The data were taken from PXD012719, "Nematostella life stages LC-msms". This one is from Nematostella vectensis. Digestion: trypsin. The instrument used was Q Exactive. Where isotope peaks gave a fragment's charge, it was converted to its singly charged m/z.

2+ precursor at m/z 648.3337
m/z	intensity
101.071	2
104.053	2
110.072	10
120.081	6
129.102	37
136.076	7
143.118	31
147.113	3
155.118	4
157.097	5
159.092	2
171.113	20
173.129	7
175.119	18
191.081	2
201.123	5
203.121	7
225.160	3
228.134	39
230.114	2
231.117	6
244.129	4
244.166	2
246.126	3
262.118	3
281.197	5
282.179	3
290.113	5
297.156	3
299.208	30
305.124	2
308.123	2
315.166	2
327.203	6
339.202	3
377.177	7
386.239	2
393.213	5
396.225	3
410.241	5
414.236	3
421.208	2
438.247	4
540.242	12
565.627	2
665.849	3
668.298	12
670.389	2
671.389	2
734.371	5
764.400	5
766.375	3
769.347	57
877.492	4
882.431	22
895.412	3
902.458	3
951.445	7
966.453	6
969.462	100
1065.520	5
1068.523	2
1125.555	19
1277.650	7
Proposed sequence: GLGVSITQYSDR - very strong
PTMs: none
Elemental formula: C55H90N16O20
Share of listed intensity explained: 77%
Bond coverage: 9 of 11
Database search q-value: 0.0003
From protein: Importin N-terminal domain-containing protein (NEMVEDRAFT_v1g182805, A7RWP4)
Order not fixed by the main ion series: G1-L2, S10-D11
Matched peaks: 101.071 -> imm. Q, 129.102 -> internal GV-CO, 136.076 -> imm. Y, 143.118 -> a2, 157.097 -> internal GV, 171.113 -> b2, 173.129 -> internal SI-CO, 175.119 -> y1, 201.123 -> internal SI, 228.134 -> b3, 230.114 -> internal TQ, 244.129 -> internal GVS, 299.208 -> a4, 327.203 -> b4, 377.177 -> y3, 386.239 -> a5, 396.225 -> b5-H2O, 414.236 -> b5, 540.242 -> y4, 668.298 -> y5, 769.347 -> y6, 882.431 -> y7, 902.458 -> b9-NH3, 951.445 -> y8-H2O, 969.462 -> y8, 1068.523 -> y9, 1125.555 -> y10